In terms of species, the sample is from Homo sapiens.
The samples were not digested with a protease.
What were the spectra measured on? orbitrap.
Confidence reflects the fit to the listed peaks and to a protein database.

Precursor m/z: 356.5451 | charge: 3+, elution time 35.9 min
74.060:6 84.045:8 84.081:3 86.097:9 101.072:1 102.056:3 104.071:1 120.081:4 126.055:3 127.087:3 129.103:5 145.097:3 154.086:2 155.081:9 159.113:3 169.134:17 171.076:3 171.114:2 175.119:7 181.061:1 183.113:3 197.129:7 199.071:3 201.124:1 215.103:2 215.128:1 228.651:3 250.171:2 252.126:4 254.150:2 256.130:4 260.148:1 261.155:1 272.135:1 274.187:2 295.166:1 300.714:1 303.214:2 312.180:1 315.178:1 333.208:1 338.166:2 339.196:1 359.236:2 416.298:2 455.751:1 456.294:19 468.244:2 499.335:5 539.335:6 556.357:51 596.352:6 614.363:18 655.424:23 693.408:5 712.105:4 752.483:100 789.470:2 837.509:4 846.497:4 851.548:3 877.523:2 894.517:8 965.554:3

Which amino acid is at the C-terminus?
R, arginine.

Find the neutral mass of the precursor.
The calculation (m/z − 1.00728) × 3 returns 1066.613 Da.

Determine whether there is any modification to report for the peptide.
No, there is none to report.

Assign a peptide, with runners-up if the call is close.
1. ESVPVGPKVR (0.99)

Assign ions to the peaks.
752.483 is y7 | 556.357 is y5 | 655.424 is y6 | 169.134 is VP-28 internal | 155.081 is GP internal | 84.045 is immonium E-18 | 175.119 is y1 | 197.129 is VP internal | 539.335 is y5-17 | 499.335 is y4 | 102.056 is a1 | 199.071 is b2-18 | 851.548 is y8 | 84.081 is immonium K-17 | 127.087 is GP-28 internal | 250.171 is y4^2 | 274.187 is y2 | 254.150 is PVG internal